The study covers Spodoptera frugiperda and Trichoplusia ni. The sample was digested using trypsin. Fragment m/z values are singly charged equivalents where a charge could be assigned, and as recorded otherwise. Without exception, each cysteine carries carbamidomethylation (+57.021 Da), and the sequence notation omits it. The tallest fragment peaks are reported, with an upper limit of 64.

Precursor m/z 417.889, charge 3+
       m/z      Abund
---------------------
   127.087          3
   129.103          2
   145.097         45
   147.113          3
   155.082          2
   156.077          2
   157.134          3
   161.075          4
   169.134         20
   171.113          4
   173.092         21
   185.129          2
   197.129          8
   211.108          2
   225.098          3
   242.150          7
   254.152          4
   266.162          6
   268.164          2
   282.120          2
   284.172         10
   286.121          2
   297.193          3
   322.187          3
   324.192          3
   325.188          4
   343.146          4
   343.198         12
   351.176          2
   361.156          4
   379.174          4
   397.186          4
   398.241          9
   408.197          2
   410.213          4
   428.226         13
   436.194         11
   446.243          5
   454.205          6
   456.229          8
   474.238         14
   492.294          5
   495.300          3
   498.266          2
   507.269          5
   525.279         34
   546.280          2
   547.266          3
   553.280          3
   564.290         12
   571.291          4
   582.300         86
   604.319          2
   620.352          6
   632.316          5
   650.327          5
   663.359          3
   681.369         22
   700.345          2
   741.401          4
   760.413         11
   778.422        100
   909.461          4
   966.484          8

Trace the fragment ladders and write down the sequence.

Charge 3+ and m/z 417.889 put the neutral mass of the precursor at 1250.645 Da.

y series, C-terminal residue first, counted from water plus a proton (19.018):
y1 147.113: +128.095 = K
y2 284.172: +137.059 = H
y4 428.226: +144.054 = a gap (could be G + S, in either order)
y5 525.279: +97.053 = P
y6 582.300: +57.021 = G
y7 681.369: +99.069 = V
y8 778.422: +97.053 = P
y9 909.461: +131.039 = M
y10 966.484: +57.023 = G
Step from the final y ion to the whole peptide (MH+): 285.17 = a gap (residues unknown)

b series, read from the N-terminus, beginning at a proton (1.007):
b2 173.092: +172.085 = a gap (could be A + T, in either order)
b4 343.198: +170.106 = a gap (could be A + V, or G + L/I, in either order)
b5 474.238: +131.040 = M
b6 571.291: +97.053 = P

Given the precursor mass, the b ion at 173.092 and the y ion at 966.484 break bonds that are 113.08 apart: L/I

From these steps alone: (172.085 Da)LGMPVGP(144.054 Da)HK. Read L as L or I.

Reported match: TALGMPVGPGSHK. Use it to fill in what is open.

Gap 172.085 -> TA (172.085)
Gap 144.054 -> GS (144.053)
Whole peptide: calculated 1250.644 Da, measured 1250.645.

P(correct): 99%
Annotation:
ion	m/z
y1-H2O	129.103
a2	145.097
y1	147.113
b2-H2O	155.082
int(AL-CO)	157.134
int(PV-CO)	169.134
int(LG)	171.113
b2	173.092
int(AL)	185.129
int(PV)	197.129
int(SH)	225.098
int(ALG)	242.150
int(PVG)	254.152
y2-H2O	266.162
b3-H2O	268.164
int(GSH)	282.120
y2	284.172
int(GMP)	286.121
b4-H2O	325.188
b4	343.198
int(PGSH)	379.174
y4-H2O	410.213
y4	428.226
a5	446.243
b5-H2O	456.229
b5	474.238
y5-H2O	507.269
y5	525.279
b12++	553.280
y6-H2O	564.290
b6	571.291
y6	582.300
y7-H2O	663.359
y7	681.369
y8-H2O	760.413
y8	778.422
y9	909.461
y10	966.484